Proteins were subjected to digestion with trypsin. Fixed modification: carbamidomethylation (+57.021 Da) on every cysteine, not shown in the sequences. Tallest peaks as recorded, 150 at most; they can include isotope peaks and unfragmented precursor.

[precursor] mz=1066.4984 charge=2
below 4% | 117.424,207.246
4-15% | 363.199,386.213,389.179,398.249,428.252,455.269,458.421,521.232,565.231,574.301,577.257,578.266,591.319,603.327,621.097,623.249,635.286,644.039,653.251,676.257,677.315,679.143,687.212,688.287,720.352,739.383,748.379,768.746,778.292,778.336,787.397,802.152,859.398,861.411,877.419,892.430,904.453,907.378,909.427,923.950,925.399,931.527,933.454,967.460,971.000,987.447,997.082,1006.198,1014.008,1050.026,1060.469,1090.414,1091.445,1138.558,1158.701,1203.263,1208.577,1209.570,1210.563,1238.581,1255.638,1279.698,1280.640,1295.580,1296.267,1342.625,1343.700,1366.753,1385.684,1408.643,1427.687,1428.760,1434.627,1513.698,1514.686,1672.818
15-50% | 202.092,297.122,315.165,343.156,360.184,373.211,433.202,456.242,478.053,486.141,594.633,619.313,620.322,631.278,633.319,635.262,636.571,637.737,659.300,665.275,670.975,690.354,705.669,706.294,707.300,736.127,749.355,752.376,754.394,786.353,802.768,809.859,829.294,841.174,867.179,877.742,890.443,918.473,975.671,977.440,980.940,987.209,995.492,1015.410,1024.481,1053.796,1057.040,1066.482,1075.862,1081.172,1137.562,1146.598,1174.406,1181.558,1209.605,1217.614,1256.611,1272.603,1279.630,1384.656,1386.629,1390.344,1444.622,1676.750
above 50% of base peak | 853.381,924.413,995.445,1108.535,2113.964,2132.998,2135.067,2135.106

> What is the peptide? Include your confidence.
AAAEIYEEFLAAFEGSDGNK (99%)

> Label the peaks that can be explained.
433.202 y4+, 577.257 y6+ +GS, 706.294 y7+ +E, 853.381 y8+ +F, 924.413 y9+ +A, 995.445 y10+ +A, 1108.535 y11+ +L, 1384.656 y13+ +EF, 1513.698 y14+ +E, 1676.750 y15+ +Y, 343.156 b4+, 456.242 b5+ +I, 619.313 b6+ +Y, 1024.481 b9+ +EEF, 1137.562 b10+ +L, 1208.577 b11+ +A, 1279.630 b12+ +A, 688.287 y7-H2O+, 907.378 y9-NH3+, 977.440 y10-H2O+, 1238.581 y12-NH3+, 859.398 b8-H2O+, 428.252 a5+, 591.319 a6+, 620.322 b6+ isotope, 1138.558 b10+ isotope, 1209.570 b11+ isotope, 1210.563 b11+ 2nd isotope, 1280.640 b12+ isotope

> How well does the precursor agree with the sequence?
By calculation the m/z is 1066.4946, which means an error of +3.6 ppm.

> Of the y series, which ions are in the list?
y4, y6, y7, y8, y9, y10, y11, y13, y14 and y15.